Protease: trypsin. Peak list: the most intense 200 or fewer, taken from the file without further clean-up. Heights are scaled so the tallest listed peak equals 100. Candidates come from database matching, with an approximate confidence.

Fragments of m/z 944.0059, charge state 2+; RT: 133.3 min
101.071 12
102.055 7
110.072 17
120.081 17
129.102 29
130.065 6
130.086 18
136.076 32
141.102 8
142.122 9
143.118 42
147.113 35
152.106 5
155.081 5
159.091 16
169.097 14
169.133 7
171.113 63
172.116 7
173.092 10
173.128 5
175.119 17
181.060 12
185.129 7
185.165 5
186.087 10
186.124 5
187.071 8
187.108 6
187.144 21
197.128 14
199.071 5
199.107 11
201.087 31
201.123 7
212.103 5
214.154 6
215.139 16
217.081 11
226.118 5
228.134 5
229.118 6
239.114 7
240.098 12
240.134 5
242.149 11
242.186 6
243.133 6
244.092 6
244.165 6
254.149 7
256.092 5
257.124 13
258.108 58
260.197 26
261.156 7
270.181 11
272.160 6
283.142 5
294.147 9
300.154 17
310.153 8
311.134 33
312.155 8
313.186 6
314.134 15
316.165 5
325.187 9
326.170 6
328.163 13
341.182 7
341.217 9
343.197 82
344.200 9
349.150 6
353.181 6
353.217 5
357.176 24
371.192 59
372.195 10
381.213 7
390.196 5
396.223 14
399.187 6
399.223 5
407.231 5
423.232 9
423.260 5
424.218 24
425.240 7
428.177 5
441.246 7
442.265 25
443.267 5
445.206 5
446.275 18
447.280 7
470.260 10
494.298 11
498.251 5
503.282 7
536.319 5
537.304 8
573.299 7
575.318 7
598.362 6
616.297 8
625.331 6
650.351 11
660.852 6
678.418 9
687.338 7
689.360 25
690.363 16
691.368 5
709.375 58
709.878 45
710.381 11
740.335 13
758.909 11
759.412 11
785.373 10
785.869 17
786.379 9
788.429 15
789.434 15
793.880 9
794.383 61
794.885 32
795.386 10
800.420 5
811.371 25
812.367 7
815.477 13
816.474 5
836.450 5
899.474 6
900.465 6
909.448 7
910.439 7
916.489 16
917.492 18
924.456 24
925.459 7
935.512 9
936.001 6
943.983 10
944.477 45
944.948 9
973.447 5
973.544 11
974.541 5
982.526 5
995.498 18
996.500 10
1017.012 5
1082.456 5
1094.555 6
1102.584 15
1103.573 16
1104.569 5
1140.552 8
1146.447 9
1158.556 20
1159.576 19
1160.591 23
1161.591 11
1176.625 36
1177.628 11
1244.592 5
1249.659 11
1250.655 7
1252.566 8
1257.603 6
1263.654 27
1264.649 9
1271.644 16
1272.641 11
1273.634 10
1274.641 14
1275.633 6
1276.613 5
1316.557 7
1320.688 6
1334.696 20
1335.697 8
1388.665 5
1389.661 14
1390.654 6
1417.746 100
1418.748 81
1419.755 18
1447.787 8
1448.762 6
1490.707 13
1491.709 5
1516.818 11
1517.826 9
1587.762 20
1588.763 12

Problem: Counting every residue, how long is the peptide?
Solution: The peptide has 18 residues.

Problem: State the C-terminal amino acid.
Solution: Lysine [K].

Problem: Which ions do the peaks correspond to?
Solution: 147.113 y1, 260.197 y2, 423.260 y3, 494.298 y4, 678.418 y6, 815.477 y7, 973.544 y9, 1102.584 y10, 1249.659 y11, 625.331 y11(2+), 1320.688 y12, 660.852 y12(2+), 1417.746 y13, 709.375 y13(2+), 1516.818 y14, 758.909 y14(2+), 201.087 b2, 258.108 b3, 371.192 b4, 470.260 b5, 129.102 y1-H2O, 130.086 y1-NH3, 242.186 y2-H2O, 899.474 y17-H2O(2+), 240.098 b3-H2O, 353.181 b4-H2O, 173.092 a2, 343.197 a4, 442.265 a5, 270.181 GIV internal, 300.154 EGI internal, 316.165 PAF internal, 399.223 EGIV internal, 445.206 PAFE internal, 102.055 imm E, 110.072 imm H, 120.081 imm F, 136.076 imm Y, 344.200 a4 iso1, 372.195 b4 iso1, 443.267 a5 iso1, 709.878 y13(2+) iso1, 710.381 y13(2+) iso2, 759.412 y14(2+) iso1, 816.474 y7 iso1, 974.541 y9 iso1, 1250.655 y11 iso1, 1418.748 y13 iso1, 1419.755 y13 iso2, 1517.826 y14 iso1

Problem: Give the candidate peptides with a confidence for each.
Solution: AEGIVPAFESAHAIAYLK
Confidence: very strong, 99%
Runners-up: n/a

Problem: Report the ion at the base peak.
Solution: The peak at m/z 1417.746 belongs to y13, i.e. the last 13 residues (PAFESAHAIAYLK), charge 1+.

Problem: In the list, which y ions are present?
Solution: y1, y2, y3, y4, y6, y7, y9, y10, y11, y12, y13 and y14.